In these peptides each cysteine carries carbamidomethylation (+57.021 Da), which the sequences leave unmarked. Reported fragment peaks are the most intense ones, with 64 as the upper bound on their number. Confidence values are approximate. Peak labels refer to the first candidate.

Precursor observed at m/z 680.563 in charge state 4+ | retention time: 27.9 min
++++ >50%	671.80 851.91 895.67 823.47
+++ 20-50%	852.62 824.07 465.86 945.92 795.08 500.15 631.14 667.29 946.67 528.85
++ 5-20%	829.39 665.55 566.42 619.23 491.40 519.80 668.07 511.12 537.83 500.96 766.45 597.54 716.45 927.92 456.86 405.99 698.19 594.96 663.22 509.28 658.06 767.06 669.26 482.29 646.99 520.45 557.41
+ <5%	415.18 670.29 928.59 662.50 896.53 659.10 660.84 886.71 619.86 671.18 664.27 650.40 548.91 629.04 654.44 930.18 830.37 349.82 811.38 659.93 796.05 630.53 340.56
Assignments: 851.91: y18++, 895.67: y19++, 823.47: y17++, 465.86: b9++, 945.92: y20++, 795.08: y16++, 631.14: y20+++, 829.39: b8, 566.42: b12++, 537.83: b11++, 766.45: y15++, 597.54: y19+++, 830.37: b8 13C, 811.38: b8-H2O
Putative peptide: HETSSSSITSGGGPAASTTSTHCSGNIK (probable)
Modified residues: only the fixed ones
Monoisotopic mass: 2718.2151 Da
Backbone bonds with an ion: 6 of 27
Protein match: Leucine-rich repeat-containing protein SOG2 (SOG2, Q08817)
Position in protein: 466-493
Order not shown by the fragments: H1-I8, P14-K28

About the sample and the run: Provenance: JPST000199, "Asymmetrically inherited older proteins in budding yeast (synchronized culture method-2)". The material is from Saccharomyces cerevisiae. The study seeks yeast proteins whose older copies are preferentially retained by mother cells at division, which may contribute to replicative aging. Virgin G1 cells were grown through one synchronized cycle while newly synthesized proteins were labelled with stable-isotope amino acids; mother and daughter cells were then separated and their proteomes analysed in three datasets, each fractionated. Recorded for this sample: run type: fraction series; material: mother cells; time: one synchronized cell cycle from virgin G1 cells; fraction: 15. Proteins were digested with trypsin. The instrument in this experiment was LTQ Orbitrap. MS2 resolution: low (0.5 m/z tolerance).